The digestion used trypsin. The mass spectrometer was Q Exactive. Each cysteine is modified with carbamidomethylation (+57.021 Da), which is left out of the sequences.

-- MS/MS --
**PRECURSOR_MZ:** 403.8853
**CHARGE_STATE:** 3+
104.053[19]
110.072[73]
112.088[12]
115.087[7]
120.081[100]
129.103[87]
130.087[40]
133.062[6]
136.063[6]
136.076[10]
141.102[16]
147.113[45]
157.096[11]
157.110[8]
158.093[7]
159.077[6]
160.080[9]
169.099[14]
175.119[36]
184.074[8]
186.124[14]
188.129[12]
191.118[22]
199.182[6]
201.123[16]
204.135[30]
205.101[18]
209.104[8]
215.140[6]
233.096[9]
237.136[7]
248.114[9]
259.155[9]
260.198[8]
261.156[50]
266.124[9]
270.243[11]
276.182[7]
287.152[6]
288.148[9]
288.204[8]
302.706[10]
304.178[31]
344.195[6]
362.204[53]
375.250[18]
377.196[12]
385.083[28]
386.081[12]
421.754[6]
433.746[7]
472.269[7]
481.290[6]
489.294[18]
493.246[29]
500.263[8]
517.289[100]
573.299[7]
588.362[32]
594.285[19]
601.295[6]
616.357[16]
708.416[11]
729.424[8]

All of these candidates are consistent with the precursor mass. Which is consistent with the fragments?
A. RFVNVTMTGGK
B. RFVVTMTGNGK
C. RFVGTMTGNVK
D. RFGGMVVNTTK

Choose A, RFVNVTMTGGK. For the b and y ions, the match counts are 8 for A, 3 for B, 2 for C and 2 for D.

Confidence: firm, 99%
Peaks accounted for: 517.289 b4 | 120.081 immonium F | 129.103 y1-H2O | 362.204 y4 | 261.156 y3 | 147.113 y1 | 130.087 y1-NH3 | 588.362 a5 | 304.178 b2 | 204.135 y2 | 493.246 y5 | 104.053 immonium M | 489.294 a4 | 375.250 a3 | 205.101 int. TM-CO | 201.123 int. VT | 616.357 b5 | 186.124 y2-H2O | 112.088 immonium R-NH3 | 233.096 int. TM | 500.263 b4-NH3 | 276.182 a2 | 344.195 y4-H2O | 159.077 int. TG | 287.152 b2-NH3